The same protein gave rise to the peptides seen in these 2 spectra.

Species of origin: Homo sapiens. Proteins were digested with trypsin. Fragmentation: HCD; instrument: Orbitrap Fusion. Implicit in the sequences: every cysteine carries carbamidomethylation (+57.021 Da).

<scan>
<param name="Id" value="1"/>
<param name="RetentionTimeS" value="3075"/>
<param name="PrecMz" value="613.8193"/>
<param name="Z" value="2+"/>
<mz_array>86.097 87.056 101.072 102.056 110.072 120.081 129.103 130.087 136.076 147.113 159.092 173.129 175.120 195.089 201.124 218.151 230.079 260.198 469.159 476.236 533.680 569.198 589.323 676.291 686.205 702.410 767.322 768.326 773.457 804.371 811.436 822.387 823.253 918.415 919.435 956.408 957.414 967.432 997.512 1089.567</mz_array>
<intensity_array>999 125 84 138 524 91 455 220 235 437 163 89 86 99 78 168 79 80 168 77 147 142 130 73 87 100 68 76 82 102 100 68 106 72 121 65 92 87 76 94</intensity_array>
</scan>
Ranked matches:
  HGLEFYGYIK (prob. 0.99)
Annotation: imm L/I (86.097) | imm E (102.056) | imm H (110.072) | imm F (120.081) | y1-H2O (129.103) | y1-NH3 (130.087) | imm Y (136.076) | y1 (147.113) | b2 (195.089) | y2 (260.198) | b7 (804.371) | b8 (967.432) | y9 (1089.567)

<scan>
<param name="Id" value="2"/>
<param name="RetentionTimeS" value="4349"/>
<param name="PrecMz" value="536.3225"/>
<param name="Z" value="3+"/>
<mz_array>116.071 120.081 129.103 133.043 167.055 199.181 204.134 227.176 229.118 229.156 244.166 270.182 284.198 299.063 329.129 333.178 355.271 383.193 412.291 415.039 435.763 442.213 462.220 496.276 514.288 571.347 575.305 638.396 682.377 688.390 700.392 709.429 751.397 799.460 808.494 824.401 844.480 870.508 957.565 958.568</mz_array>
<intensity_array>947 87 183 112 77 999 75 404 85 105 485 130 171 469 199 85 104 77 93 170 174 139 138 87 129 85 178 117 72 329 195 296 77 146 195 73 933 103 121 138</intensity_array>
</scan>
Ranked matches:
  KAVIPEAVVEVLDPK (prob. 0.99)
Annotation: y1-H2O (129.103) | y2 (244.166) | b4 (412.291) | y5 (571.347) | b6 (638.396) | y6-H2O (682.377) | y6 (700.392) | b7 (709.429) | y7 (799.460) | b8 (808.494)
Probably co-isolated: LLGVIIEEGK, charge 2, m/z 535.83; its peaks: y2 (204.134) | b2 (227.176) | b3 (284.198) | y3 (333.178) | y4 (462.220) | y5 (575.305) | y6 (688.390) | y8 (844.480) | y9 (957.565)

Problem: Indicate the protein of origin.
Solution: Protein arginine N-methyltransferase 3 (PRMT3, O60678).

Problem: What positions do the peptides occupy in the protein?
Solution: HGLEFYGYIK (82-91), KAVIPEAVVEVLDPK (396-410).

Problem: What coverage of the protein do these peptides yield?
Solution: 5% of the protein: 25 of 531 residues.